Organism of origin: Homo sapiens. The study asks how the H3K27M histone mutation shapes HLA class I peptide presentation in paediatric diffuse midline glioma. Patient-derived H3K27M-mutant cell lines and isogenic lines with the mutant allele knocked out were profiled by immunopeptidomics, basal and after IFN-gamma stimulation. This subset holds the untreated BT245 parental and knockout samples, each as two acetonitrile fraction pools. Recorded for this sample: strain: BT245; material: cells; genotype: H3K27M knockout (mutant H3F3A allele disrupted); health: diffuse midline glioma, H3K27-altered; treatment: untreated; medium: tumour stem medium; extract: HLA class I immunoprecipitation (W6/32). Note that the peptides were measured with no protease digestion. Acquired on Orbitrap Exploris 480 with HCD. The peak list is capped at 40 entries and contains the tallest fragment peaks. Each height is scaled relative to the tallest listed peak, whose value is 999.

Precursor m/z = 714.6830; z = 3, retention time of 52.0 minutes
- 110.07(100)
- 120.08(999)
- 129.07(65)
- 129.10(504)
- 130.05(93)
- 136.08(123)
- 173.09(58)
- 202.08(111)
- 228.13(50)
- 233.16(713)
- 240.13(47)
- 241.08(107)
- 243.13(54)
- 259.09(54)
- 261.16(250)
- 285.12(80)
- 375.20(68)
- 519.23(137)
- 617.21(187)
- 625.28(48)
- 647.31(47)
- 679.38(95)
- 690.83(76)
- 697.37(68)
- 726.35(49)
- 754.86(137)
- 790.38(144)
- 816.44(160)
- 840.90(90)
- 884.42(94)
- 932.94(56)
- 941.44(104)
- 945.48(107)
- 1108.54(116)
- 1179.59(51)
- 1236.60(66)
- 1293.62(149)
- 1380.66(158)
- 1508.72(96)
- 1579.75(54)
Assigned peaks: y_5 679.38, y_6 +H 816.44, y_7 +E 945.48, y_8 +Y 1108.54, y_9 +A 1179.59, y_10 +G 1236.60, y_11 +G 1293.62, y_11^2 647.31, y_12 +S 1380.66, y_12^2 690.83, y_13^2 +A 726.35, y_14 +G 1508.72, y_14^2 754.86, y_15 +A 1579.75, y_15^2 790.38, y_16^2 +T 840.90, y_17^2 +S 884.42, b_2 +FL 261.16, b_3 +N 375.20, b_18^2 941.44, y_2-H2O 243.13, b_18-NH3^2 932.94, a_2 233.16, internal AG 129.07, internal TA 173.09, internal NS 202.08, internal LN 228.13, H immonium 110.07, F immonium 120.08, Y immonium 136.08
Proposed peptide: FLNSTAGASGGAYEHRYVEL
Assignment confidence: firm
Not ruled out: none
Formula: C95H140N26O31; Calculated mass: 2141.0178 Da; Bond coverage: 15 of 19; Source protein: Heterogeneous nuclear ribonucleoprotein H (HNRNPH1, P31943); Precursor neutral mass: 2141.027 Da; Stretches of unproven order: F1-L2, R16-V18, E19-L20